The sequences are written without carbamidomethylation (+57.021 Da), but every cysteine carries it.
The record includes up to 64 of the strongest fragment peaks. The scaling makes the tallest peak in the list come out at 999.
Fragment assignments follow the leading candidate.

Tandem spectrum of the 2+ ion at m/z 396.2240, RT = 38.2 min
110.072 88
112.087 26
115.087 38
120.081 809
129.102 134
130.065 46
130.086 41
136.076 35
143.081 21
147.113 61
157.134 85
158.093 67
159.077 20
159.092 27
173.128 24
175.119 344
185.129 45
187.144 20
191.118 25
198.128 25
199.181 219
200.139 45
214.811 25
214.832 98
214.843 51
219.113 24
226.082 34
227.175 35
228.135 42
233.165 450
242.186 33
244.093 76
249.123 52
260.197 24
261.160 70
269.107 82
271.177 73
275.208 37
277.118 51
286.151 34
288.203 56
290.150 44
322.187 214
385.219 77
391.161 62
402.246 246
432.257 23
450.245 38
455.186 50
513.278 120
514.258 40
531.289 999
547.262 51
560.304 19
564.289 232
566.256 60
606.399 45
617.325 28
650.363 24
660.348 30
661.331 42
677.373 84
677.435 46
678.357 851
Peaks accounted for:
- imm R-NH3, 112.087
- imm F, 120.081
- y1-NH3, 158.093
- y1, 175.119
- a2, 233.165
- b2, 261.160
- y3-NH3, 286.151
- y5-H2O, 513.278
- y5-NH3, 514.258
- y5, 531.289
- b6, 617.325
- y6-H2O, 660.348
- y6-NH3, 661.331
- y6, 678.357
Best match: LFVEGAR (prob. 60%)

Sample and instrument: Recorded for this sample: material: SDS-PAGE gel band of immunoprecipitate; treatment: immunoprecipitation with monoclonal antibody; extract: antibody pull-down, in-gel digest. Protein digestion was performed with trypsin. The fragmentation method was HCD.